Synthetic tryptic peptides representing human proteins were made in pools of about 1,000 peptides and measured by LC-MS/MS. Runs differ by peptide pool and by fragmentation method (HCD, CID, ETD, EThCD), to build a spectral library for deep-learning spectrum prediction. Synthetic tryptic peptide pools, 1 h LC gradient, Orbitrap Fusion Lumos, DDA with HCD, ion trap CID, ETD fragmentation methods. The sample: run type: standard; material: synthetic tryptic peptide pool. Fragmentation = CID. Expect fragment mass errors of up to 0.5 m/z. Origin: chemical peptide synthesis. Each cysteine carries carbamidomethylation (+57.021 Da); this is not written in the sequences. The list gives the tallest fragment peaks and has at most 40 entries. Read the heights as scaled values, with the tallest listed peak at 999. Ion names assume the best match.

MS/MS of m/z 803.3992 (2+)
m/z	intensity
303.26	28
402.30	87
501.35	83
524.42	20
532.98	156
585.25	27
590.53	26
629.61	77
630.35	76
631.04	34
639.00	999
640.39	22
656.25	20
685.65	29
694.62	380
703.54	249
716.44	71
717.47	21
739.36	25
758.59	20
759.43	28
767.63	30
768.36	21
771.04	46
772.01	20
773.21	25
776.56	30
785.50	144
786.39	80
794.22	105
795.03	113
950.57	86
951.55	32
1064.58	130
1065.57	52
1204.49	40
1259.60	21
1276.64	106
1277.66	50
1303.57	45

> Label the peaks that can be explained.
y_2 +QR = 303.26, y_3 +V = 402.30, y_4 +V = 501.35, y_6 +SK = 716.44, y_8 +FS = 950.57, y_9 +N = 1064.58, y_9(2+) = 532.98, y_10(2+) +D = 590.53, y_11 +P = 1276.64, y_11(2+) = 639.00, y_12(2+) +E = 703.54, b_6 = 656.25, b_11 = 1204.49, b_12 +V = 1303.57, y_7-18 = 785.50, y_11-17 = 1259.60, y_12-18(2+) = 694.62, precursor-18(2+) = 794.22, y_6+i = 717.47, y_7-18+i = 786.39, y_8+i = 951.55, y_9+i = 1065.57, y_11+i = 1277.66

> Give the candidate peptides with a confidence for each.
AEEPDNFSSKVVQR - confident, 99%

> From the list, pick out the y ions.
y2, y3, y4, y6, y8, y9, y10, y11 and y12.

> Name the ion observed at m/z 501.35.
m/z 501.35 is y_4: the last 4 residues (VVQR), charge 1+.

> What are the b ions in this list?
b6, b11 and b12.